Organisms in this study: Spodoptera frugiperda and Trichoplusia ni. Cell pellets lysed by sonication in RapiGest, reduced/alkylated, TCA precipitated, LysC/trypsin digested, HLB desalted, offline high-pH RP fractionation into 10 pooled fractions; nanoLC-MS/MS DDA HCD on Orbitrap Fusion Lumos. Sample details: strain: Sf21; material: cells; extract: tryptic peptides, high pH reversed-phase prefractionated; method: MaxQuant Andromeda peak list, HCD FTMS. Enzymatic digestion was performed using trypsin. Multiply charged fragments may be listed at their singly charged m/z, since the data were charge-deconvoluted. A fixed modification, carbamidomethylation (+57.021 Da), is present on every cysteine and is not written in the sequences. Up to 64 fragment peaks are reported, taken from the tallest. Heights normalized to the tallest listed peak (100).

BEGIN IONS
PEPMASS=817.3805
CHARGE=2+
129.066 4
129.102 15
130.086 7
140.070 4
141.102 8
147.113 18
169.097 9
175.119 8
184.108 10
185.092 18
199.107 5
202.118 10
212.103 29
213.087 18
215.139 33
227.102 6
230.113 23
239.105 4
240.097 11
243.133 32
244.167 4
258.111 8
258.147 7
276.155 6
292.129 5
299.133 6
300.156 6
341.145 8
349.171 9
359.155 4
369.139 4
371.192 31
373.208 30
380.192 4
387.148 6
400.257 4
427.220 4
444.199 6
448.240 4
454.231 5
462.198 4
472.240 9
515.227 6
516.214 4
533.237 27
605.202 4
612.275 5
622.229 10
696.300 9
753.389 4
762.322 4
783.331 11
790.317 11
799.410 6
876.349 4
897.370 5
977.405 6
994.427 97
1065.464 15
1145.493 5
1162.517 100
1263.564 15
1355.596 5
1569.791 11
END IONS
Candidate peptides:
#1 LEQTPAPNSYCPEK | very strong, 99%
Elemental formula: C70H108N18O25S
Precursor mass error: +0.7 ppm
Intensity explained: 78%
Backbone bonds with an ion: 12 of 13
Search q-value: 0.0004
Measured neutral mass: 1632.746 Da
Order not shown by the fragments: L1-E2
Identified fragments:
1162.52 y10
994.43 y8
215.14 a2
243.13 b2
371.19 b3
373.21 y3
212.10 int(PN)
533.24 y4
230.11 int(QT)
147.11 y1
1065.46 y9
1263.56 y11
129.10 y1-H2O
783.33 y6
622.23 int(PNSYC)
184.11 int(PN-CO)
202.12 int(QT-CO)
169.10 int(PA)
472.24 b4
696.30 y5
141.10 int(PA-CO)
341.15 int(EQT-H2O)
130.09 y1-NH3
258.15 y2-H2O
227.10 int(PE)
299.13 int(PNS)
515.23 y4-H2O
276.16 y2
977.41 y8-NH3
199.11 int(TP)
1145.49 y10-NH3
454.23 b4-H2O
897.37 y7
516.21 y4-NH3
380.19 int(PAPN)
359.16 int(EQT)
462.20 int(PNSY)